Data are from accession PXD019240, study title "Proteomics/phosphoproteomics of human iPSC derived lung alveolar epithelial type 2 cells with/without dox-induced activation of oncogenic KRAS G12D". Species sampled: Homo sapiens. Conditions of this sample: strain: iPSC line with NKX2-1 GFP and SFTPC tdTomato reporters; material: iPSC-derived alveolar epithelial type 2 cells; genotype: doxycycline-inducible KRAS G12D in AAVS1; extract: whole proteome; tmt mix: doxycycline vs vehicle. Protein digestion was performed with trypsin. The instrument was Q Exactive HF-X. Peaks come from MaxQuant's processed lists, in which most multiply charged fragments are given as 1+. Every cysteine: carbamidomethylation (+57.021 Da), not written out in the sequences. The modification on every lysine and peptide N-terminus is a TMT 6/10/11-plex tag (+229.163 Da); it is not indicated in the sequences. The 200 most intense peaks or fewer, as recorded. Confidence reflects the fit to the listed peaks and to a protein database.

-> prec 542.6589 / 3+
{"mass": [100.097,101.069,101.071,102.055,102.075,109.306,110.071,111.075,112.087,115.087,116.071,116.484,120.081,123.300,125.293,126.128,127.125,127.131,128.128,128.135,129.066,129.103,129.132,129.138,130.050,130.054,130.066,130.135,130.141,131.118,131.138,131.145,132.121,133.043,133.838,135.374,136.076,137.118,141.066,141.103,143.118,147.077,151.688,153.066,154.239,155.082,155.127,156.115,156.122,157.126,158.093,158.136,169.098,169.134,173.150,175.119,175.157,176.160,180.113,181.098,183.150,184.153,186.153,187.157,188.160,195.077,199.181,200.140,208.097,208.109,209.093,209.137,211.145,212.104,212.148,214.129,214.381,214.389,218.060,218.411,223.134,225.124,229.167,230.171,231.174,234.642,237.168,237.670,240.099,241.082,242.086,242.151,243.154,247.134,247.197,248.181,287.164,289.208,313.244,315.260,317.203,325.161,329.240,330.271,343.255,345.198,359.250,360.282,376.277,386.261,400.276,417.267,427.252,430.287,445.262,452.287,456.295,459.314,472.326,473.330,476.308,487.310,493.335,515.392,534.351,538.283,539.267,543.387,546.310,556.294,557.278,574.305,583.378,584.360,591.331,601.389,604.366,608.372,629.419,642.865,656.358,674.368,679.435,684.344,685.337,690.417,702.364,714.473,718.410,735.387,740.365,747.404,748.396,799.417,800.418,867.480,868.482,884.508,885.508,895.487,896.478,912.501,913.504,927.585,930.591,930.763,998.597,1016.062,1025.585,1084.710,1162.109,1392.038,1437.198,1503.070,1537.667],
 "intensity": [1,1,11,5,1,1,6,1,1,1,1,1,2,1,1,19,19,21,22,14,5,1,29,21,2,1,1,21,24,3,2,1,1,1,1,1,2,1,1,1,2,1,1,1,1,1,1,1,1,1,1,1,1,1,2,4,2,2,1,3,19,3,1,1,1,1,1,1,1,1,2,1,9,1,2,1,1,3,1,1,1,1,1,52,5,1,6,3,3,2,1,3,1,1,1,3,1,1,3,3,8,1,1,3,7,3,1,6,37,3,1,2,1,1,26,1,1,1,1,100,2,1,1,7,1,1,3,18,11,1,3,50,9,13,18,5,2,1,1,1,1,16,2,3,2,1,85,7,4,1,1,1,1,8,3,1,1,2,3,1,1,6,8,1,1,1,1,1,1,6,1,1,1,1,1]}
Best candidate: SQEQPLLQPK
Match probability: 0.99
Elemental formula: C67[13C]8H126N16[15N]2O21
Backbone bonds with an ion: 9 of 9
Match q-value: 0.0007
Organism: Homo sapiens
Neutral mass: 1624.955 Da
Fragment assignments:
y1	376.277
y2	473.330
y2 2+	237.168
y3	601.389
y4	714.473
b1	317.203
b2	445.262
b3	574.305
b4	702.364
b5	799.417
b6	912.501
b7	1025.585
y1-NH3	359.250
y3-H2O	583.378
y3-NH3	584.360
b2-H2O	427.252
b3-H2O	556.294
b3-NH3	557.278
b4-NH3	685.337
a1	289.208
a2	417.267
a3	546.310
a4	674.368
a6	884.508
PL-CO internal	183.150
PL internal	211.145
LQ internal	242.151
QPLL internal	452.287
Q immonium	101.071
E immonium	102.055
whole tag	230.171
reporter	126.128
reporter	127.125
reporter	127.131
reporter	128.128
reporter	128.135
reporter	129.132
reporter	129.138
reporter	130.135
reporter	130.141
reporter	131.138
reporter	131.145
Q immonium 13C	102.075
PL-CO internal 13C	184.153
PL internal 13C	212.148
whole tag 13C	231.174
y2 2+ 13C	237.670
LQ internal 13C	243.154
b5 13C	800.418